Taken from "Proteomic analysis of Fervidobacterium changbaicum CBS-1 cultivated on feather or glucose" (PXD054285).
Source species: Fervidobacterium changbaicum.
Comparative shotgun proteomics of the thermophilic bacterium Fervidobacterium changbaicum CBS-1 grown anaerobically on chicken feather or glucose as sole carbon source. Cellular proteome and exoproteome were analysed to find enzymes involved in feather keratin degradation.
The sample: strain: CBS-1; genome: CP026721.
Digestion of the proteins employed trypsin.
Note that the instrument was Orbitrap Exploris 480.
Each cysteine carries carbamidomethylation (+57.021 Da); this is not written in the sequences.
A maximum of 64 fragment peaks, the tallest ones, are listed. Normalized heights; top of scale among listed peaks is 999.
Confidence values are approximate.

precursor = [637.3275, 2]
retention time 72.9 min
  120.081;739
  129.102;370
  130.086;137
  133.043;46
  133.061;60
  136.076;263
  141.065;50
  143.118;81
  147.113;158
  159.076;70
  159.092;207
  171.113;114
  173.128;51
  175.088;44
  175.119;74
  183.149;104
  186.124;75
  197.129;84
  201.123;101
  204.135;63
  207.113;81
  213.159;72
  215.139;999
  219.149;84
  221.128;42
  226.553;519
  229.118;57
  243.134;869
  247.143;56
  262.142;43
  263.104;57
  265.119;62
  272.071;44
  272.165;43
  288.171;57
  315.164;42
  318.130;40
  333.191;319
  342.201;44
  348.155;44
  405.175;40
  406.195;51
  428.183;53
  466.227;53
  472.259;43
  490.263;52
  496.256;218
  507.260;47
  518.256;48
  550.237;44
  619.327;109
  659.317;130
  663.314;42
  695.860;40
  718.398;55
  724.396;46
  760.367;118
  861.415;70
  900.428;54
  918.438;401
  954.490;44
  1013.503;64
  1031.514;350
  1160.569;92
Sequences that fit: {"LELGTTYYWK": "very strong"}
Modified residues: none
Formula: C62H88N12O17
Mass error: +1.1 ppm
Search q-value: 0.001
From protein: Fibronectin type-III domain-containing protein (CBS1_06750, A0ABX5QSF4)
Location: 524-533
Organism: Fervidobacterium changbaicum
Specificity: one end was not made by the enzyme
Order not fixed by the main ion series: none
Ions assigned: a2 215.139 | b2 243.134 | y7 918.438 | y1-H2O 129.102 | y8 1031.514 | y2 333.191 | immonium Y 136.076 | y3 496.256 | immonium W 159.092 | y1 147.113 | y1-NH3 130.086 | y4 659.317 | y5 760.367 | internal LG 171.113 | y9 1160.569 | internal LG-CO 143.118 | y6 861.415 | internal GT 159.076 | y8-H2O 1013.503 | internal TY 265.119 | y7-H2O 900.428 | internal TYY 428.183 | internal GT-H2O 141.065 | y8-H2O++ 507.260